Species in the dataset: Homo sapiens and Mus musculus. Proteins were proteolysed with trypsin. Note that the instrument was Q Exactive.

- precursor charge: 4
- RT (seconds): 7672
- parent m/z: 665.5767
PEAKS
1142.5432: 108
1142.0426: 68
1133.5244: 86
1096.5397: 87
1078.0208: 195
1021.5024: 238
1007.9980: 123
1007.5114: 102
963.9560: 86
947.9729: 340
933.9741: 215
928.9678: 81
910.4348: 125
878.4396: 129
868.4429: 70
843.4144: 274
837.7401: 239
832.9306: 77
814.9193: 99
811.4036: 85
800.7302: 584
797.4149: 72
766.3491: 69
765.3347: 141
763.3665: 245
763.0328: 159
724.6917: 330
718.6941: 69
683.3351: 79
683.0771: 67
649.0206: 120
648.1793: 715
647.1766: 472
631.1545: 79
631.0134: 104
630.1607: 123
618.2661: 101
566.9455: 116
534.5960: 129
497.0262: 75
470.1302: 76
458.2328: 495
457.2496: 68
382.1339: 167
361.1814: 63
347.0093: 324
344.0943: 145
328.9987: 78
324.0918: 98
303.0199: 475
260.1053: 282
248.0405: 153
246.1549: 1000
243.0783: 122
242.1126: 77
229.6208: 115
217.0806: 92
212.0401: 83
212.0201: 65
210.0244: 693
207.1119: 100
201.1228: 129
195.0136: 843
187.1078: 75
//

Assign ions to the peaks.
| m/z | ion |
|---|---|
| 246.1549 | y2 |
| 361.1814 | y3 |
| 458.2328 | y4 |
| 229.6208 | y4++ |
| 618.2661 | y5 |
| 765.3347 | y6 |
| 814.9193 | y14++ |
| 724.6917 | y18+++ |
| 763.0328 | y19+++ |
| 800.7302 | y20+++ |
| 843.4144 | y21+++ |
| 260.1053 | b2 |
| 534.5960 | b13+++ |
| 566.9455 | b14+++ |
| 947.9729 | b16++ |
| 1021.5024 | b17++ |
| 1078.0208 | y18-NH3++ |
| 243.0783 | b2-NH3 |
| 763.3665 | y19+++ isotope |

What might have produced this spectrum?
1. MQIDEREEFGPRLPPVFC(cam)PN(deam)AR (almost certain)

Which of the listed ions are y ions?
y2, y3, y4, y5, y6, y14, y18, y19, y20 and y21.